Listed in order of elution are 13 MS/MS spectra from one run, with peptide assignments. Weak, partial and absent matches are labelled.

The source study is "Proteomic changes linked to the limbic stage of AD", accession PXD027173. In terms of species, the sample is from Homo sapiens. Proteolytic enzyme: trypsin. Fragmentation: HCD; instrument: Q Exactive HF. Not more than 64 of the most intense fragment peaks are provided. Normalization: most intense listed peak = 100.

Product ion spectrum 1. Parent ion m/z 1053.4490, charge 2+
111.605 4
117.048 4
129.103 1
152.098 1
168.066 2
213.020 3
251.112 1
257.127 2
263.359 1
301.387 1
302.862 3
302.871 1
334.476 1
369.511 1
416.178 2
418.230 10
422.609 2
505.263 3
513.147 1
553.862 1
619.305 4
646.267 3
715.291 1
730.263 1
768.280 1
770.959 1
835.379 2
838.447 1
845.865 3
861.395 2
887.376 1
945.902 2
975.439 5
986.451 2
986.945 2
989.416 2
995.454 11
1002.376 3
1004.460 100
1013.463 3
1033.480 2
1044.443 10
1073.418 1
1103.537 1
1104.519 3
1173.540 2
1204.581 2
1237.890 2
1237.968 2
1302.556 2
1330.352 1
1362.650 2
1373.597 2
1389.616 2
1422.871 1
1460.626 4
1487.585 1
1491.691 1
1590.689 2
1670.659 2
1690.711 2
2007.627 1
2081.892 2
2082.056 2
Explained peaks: 418.23 y4+, 505.26 y5+, 619.31 y6+, 835.38 y8+, 1002.38 y9+, 1073.42 y10+, 1302.56 y12+, 1373.60 y13+, 1460.63 y14+, 1690.71 y16+, 845.87 y16++, 945.90 y18++, 989.42 y19++, 416.18 b5+, 646.27 b7+, 1033.48 b11+, 1104.52 b12+, 1487.59 b15+, 129.10 y1-H2O+, 975.44 y10-H3PO4+, 1103.54 y11-H3PO4+, 1204.58 y12-H3PO4+, 1362.65 y14-H3PO4+, 1491.69 y15-H3PO4+, 861.40 y17-H3PO4++, 715.29 b8-H2O+, 887.38 b10-H2O+, 1173.54 b13-H3PO4+, 1389.62 b15-H3PO4+, 1590.69 b17-H3PO4+, 1670.66 b17-H2O+, 1004.46 p-H3PO4++, 1044.44 p-H2O++
Hits: {"AGSAETESATKAS[Phospho]TDNSPSSK": 0.98}

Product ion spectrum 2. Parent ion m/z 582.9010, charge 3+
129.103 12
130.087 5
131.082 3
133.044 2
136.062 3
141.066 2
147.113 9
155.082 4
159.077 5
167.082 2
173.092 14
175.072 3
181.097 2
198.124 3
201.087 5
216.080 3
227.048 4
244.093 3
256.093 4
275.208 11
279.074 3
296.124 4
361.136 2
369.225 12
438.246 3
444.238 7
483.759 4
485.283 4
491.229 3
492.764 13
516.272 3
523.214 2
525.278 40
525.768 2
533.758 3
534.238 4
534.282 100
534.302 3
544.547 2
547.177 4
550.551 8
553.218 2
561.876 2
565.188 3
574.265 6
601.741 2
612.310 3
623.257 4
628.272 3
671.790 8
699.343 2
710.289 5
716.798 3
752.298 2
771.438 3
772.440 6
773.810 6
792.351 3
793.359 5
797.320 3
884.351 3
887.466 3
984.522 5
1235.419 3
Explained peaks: 369.23 y3+, 623.26 y5+, 710.29 y6+, 797.32 y7+, 884.35 y8+, 159.08 b2+, 361.14 b4+, 438.25 y4-H3PO4+, 525.28 y5-H3PO4+, 612.31 y6-H3PO4+, 699.34 y7-H3PO4+, 141.07 b2-H2O+, 256.09 b3-H2O+, 131.08 a2+
Hits: {"ASDSGPSSSSSSSSS[Phospho]PPR": 0.85}

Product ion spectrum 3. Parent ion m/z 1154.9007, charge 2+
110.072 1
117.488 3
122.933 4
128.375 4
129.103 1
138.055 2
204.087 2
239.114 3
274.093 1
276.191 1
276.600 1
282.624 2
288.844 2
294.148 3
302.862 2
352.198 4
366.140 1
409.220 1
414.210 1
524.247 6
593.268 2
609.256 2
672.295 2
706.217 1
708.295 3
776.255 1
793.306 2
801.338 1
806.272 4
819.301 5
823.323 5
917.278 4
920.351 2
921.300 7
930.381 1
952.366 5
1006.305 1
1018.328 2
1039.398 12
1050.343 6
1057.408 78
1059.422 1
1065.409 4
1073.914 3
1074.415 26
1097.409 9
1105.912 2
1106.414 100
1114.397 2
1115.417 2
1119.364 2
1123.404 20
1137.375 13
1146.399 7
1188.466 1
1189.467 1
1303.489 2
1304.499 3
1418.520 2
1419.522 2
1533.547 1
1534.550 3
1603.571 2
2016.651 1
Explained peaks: 294.15 y2+, 609.26 y5+, 776.26 y6+, 1006.31 y8+, 414.21 b4+, 672.30 b6+, 801.34 b7+, 930.38 b8+, 1059.42 b9+, 1188.47 b10+, 1303.49 b11+, 1418.52 b12+, 1533.55 b13+, 129.10 y1-H2O+, 793.31 y7-H3PO4+, 1105.91 p-H3PO4++, 1189.47 b10+ isotope, 1304.50 b11+ isotope, 1419.52 b12+ isotope
Hits: {"RGAEEEEEEEDDDS[Phospho]GEEM[Oxidation]K": 0.90}

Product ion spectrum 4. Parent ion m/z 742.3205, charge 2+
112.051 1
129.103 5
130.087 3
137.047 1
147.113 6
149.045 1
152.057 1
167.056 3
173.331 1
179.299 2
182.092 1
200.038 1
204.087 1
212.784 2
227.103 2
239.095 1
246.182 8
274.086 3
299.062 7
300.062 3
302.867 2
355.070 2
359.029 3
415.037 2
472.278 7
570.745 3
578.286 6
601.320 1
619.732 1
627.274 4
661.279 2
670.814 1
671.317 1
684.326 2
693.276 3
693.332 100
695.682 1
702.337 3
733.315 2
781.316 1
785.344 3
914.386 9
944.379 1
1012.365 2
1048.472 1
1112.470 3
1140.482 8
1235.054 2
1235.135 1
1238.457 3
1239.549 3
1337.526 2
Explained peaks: 147.11 y1+, 246.18 y2+, 472.28 y4+, 601.32 y5+, 627.27 y10++, 1012.37 b8+, 1238.46 b10+, 619.73 b10++, 1337.53 b11+, 129.10 y1-H2O+, 130.09 y1-NH3+, 578.29 y10-H3PO4++, 785.34 b7-H3PO4+, 914.39 b8-H3PO4+, 1140.48 b10-H3PO4+, 570.75 b10-H3PO4++, 1239.55 b11-H3PO4+, 693.33 p-H3PO4++, 733.32 p-H2O++, 227.10 internal EP
Hits: {"TEAREES[Phospho]EPEVK": 0.90}

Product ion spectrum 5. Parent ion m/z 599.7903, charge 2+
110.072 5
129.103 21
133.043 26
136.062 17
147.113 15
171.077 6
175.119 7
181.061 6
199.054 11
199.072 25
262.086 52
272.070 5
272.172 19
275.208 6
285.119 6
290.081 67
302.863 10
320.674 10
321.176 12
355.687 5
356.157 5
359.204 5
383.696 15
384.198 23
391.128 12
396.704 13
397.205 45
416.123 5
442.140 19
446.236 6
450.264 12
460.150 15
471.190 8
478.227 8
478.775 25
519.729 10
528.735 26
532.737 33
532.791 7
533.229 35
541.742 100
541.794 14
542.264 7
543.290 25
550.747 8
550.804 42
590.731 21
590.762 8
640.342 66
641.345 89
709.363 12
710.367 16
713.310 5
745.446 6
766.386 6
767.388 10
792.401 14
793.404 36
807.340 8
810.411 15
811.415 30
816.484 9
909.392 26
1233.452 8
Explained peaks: 147.11 y1+, 275.21 y2+, 745.45 y6+, 816.48 y7+, 129.10 y1-H2O+, 450.26 y8-H3PO4++, 478.78 y9-H3PO4++, 285.12 b4-H3PO4+, 356.16 b5-H3PO4+, 713.31 b8-H3PO4+, 550.80 p-H3PO4++
Hits: {"GSGT[Phospho]AEVELKK": 0.90}

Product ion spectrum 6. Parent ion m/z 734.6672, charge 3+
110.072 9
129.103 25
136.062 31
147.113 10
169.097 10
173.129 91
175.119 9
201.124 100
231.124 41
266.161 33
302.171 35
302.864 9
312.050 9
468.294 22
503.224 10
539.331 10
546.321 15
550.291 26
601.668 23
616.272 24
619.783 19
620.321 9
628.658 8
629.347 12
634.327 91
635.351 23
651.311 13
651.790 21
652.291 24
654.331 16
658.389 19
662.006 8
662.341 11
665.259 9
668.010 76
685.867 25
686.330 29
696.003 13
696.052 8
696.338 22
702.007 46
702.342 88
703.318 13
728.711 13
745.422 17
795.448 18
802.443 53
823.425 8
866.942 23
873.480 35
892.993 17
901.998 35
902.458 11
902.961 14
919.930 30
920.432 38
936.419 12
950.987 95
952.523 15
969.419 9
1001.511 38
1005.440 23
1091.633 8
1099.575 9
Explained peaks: 147.11 y1+, 658.39 y8+, 745.42 y9+, 802.44 y10+, 873.48 y11+, 1099.58 y13+, 550.29 y13++, 266.16 b2+, 936.42 b10+, 665.26 b13++, 129.10 y1-H2O+, 620.32 y15-H3PO4++, 919.93 y22-H3PO4++, 1005.44 b11-H3PO4+, 503.22 b11-H3PO4++, 616.27 b13-H3PO4++, 651.79 b14-H3PO4++, 702.01 p-H3PO4+++, 110.07 Imm-H, 652.29 b14-H3PO4++ isotope, 702.34 p-H3PO4+++ isotope, 920.43 y22-H3PO4++ isotope
Hits: {"KHPGGGESDAS[Phospho]PEAGSGGGGVALK": 0.90}

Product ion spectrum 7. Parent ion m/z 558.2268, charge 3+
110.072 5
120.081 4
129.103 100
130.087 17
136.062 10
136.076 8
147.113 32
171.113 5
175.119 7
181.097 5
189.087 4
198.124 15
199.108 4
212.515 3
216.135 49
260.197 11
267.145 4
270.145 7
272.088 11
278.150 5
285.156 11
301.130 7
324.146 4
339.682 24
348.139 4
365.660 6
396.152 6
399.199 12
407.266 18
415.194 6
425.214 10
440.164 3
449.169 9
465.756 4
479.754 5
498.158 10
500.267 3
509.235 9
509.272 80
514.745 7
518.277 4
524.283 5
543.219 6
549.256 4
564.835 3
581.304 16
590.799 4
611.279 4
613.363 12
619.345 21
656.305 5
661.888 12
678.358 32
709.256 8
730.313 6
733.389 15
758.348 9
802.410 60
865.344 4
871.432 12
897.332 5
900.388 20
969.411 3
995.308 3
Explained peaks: 175.12 y1+, 425.21 y3+, 524.28 y4+, 581.30 y5+, 678.36 y6+, 339.68 y6++, 301.13 b2+, 995.31 b8+, 498.16 b8++, 348.14 b6-H3PO4++, 897.33 b8-H3PO4+, 449.17 b8-H3PO4++, 110.07 Imm-H, 136.08 Imm-Y
Hits: {"YHGHS[Phospho]MSDPGVSYR": 0.90, "YHGHSMS[Phospho]DPGVSYR": 0.10}

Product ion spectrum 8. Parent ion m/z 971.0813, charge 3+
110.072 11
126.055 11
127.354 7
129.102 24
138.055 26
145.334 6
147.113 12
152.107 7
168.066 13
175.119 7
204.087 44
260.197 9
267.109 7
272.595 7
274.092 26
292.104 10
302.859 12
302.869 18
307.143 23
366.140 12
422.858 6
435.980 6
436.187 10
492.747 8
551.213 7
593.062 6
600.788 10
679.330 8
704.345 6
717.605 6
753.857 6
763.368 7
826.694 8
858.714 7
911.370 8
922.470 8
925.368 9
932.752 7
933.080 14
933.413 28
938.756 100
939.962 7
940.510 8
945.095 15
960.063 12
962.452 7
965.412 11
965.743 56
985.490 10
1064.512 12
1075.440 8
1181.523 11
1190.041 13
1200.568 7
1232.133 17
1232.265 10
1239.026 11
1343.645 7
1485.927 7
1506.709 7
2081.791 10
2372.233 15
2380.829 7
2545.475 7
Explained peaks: 147.11 y1+, 307.14 y2+, 436.19 y3+, 551.21 y4+, 763.37 y6+, 1200.57 y10+, 600.79 y10++, 129.10 y1-H2O+, 965.41 p-NH3+++, 110.07 Imm-H
Hits: {"NHRESNSNQC[Carbamidomethyl]VY[Phospho]AAHNSVIVDEC[Carbamidomethyl]K": 0.45, "NHRES[Phospho]NSNQC[Carbamidomethyl]VYAAHNSVIVDEC[Carbamidomethyl]K": 0.25, "NHRESNS[Phospho]NQC[Carbamidomethyl]VYAAHNSVIVDEC[Carbamidomethyl]K": 0.20}

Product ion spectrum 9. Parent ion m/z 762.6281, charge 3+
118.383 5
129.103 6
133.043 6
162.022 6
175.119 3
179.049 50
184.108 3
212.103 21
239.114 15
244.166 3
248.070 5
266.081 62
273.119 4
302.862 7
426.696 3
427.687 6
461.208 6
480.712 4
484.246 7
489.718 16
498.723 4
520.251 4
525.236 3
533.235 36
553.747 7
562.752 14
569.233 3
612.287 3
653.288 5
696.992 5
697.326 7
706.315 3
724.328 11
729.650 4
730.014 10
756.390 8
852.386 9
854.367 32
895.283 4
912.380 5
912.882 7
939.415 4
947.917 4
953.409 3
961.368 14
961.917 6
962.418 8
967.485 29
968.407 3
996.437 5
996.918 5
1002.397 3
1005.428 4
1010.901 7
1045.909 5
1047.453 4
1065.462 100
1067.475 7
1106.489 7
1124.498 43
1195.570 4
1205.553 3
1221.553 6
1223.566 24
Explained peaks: 175.12 y1+, 653.29 y7+, 854.37 y10+, 427.69 y10++, 968.41 y12+, 1065.46 y13+, 533.24 y13++, 1047.45 y13-H2O+
Hits: {"NM[Oxidation]GGPY[Phospho]GGGNYGPGGSGGSGGYGGR": 0.40, "NM[Oxidation]GGPYGGGNY[Phospho]GPGGSGGSGGYGGR": 0.20}

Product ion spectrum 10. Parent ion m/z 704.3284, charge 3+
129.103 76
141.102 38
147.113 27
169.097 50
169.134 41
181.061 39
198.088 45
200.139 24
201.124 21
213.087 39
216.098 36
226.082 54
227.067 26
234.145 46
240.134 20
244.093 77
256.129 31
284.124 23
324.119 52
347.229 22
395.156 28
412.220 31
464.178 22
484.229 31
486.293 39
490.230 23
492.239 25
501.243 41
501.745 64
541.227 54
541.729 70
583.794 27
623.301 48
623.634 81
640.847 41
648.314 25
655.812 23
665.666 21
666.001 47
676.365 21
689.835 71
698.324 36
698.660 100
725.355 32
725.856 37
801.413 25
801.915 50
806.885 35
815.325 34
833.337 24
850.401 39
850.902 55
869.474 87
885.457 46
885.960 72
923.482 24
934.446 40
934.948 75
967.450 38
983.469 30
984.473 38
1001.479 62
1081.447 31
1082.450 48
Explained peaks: 147.11 y1+, 234.15 y2+, 347.23 y3+, 967.45 y8+, 484.23 y8++, 583.79 y10++, 689.84 y12++, 725.36 y13++, 806.89 y14++, 850.40 y15++, 934.45 y17++, 623.30 y17+++, 244.09 b2+, 129.10 y1-H2O+, 869.47 y8-H3PO4+, 640.85 y12-H3PO4++, 676.37 y13-H3PO4++, 801.41 y15-H3PO4++, 885.46 y17-H3PO4++, 226.08 b2-H2O+, 227.07 b2-NH3+, 324.12 b3-NH3+, 395.16 b4-NH3+, 216.10 a2+, 698.32 p-H2O+++, 698.66 p-NH3+++, 256.13 internal PAS, 284.12 internal DPA, 412.22 internal PDAK, 490.23 internal PASYA, 623.63 y17+++ isotope, 725.86 y13++ isotope, 850.90 y15++ isotope, 885.96 y17-H3PO4++ isotope, 934.95 y17++ isotope
Hits: {"QDPASYAPDAKPS[Phospho]DLQLSK": 0.98}

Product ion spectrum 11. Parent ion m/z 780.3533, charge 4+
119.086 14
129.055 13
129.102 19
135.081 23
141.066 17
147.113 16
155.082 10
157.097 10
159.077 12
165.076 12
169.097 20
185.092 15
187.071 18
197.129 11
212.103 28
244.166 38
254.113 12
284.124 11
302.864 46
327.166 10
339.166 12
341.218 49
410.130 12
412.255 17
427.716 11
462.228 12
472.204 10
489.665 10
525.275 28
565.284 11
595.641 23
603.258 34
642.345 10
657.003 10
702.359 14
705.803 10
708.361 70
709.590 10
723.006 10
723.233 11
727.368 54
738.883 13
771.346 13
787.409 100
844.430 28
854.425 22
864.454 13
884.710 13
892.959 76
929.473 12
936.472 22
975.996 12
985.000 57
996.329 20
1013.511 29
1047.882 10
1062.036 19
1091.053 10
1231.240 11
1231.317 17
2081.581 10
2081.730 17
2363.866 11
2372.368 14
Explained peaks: 147.11 y1+, 244.17 y2+, 341.22 y3+, 412.26 y4+, 738.88 y13++, 787.41 y14++, 525.28 y14+++, 844.43 y15++, 892.96 y16++, 595.64 y16+++, 936.47 y17++, 985.00 y18++, 657.00 y18+++, 1013.51 y19++, 1062.04 y20++, 708.36 y20+++, 727.37 y21+++, 723.23 b6+, 996.33 b9+, 129.10 y1-H2O+, 976.00 y18-H2O++, 155.08 internal GP, 157.10 internal PS-CO, 159.08 internal EG-CO, 169.10 internal PA, 185.09 internal PS, 187.07 internal EG, 212.10 internal PN, 284.12 internal EGP, 339.17 internal PGPS, 472.20 internal PTSEG
Hits: {"QNS[Phospho]DPTSEGPGPSPNPPAWVRPDNEAPPK": 0.55, "QNSDPT[Phospho]SEGPGPSPNPPAWVRPDNEAPPK": 0.20, "QNSDPTS[Phospho]EGPGPSPNPPAWVRPDNEAPPK": 0.20}

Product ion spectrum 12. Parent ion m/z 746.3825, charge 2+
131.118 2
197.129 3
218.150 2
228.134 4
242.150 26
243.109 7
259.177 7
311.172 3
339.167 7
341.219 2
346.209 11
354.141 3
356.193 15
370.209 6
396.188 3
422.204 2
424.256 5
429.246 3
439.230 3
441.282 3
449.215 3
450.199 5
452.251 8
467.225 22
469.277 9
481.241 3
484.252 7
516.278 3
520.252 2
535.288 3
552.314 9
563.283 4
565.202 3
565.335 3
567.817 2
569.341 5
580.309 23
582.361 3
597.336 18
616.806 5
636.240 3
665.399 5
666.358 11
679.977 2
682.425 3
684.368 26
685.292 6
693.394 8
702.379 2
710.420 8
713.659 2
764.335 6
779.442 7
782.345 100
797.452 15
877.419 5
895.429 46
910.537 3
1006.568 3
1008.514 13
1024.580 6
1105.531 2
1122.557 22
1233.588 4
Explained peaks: 218.15 y2+, 346.21 y4+, 685.29 y7+, 782.35 y8+, 895.43 y9+, 1008.51 y10+, 1122.56 y11+, 242.15 b3+, 370.21 b4+, 484.25 b5+, 597.34 b6+, 710.42 b7+, 429.25 y5-H3PO4+, 516.28 y6-H3PO4+, 684.37 y8-H3PO4+, 764.34 y8-H2O+, 797.45 y9-H3PO4+, 877.42 y9-H2O+, 910.54 y10-H3PO4+, 1024.58 y11-H3PO4+, 1105.53 y11-NH3+, 1233.59 y12-NH3+, 616.81 y12-H2O++, 467.23 b5-NH3+, 580.31 b6-NH3+, 693.39 b7-NH3+, 569.34 a6+, 682.43 a7+, 228.13 internal NI, 243.11 internal QN, 341.22 internal NII, 356.19 internal LQN, 469.28 internal LQNI, 565.20 internal PAST[Phospho]GA
Hits: {"GALQNIIPAST[Phospho]GAAK": 0.60, "GALQNIIPAS[Phospho]TGAAK": 0.40}

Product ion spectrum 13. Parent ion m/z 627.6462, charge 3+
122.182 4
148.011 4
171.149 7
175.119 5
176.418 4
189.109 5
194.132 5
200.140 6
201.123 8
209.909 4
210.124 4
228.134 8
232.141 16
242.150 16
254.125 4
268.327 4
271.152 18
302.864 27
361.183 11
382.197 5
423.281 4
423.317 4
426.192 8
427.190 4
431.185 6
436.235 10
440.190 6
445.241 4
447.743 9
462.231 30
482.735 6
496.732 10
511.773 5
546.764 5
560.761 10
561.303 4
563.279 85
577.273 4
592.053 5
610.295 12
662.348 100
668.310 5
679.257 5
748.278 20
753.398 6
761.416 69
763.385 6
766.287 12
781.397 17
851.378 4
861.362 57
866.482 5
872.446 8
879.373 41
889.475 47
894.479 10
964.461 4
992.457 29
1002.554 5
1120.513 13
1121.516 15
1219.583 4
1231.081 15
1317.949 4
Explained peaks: 175.12 y1+, 232.14 y2+, 361.18 y3+, 462.23 y4+, 563.28 y5+, 662.35 y6+, 761.42 y7+, 889.48 y8+, 445.24 y8++, 1002.55 y9+, 271.15 b2+, 679.26 b6+, 766.29 b7+, 879.37 b8+, 440.19 b8++, 992.46 b9+, 496.73 b9++, 1120.51 b10+, 560.76 b10++, 1219.58 b11+, 610.30 b11++, 872.45 y8-NH3+, 436.24 y8-H2O++, 254.13 b2-NH3+, 668.31 b7-H3PO4+, 748.28 b7-H2O+, 781.40 b8-H3PO4+, 861.36 b8-H2O+, 431.19 b8-H2O++, 894.48 b9-H3PO4+, 447.74 b9-H3PO4++, 511.77 b10-H3PO4++, 561.30 b11-H3PO4++, 851.38 a8+, 964.46 a9+, 200.14 internal QV-CO, 201.12 internal SL, 228.13 internal QV, 242.15 internal IQ, 1121.52 b10+ isotope
Hits: {"NRPS[Phospho]SGSLIQVVTTEGR": 0.60, "NRPSS[Phospho]GSLIQVVTTEGR": 0.35}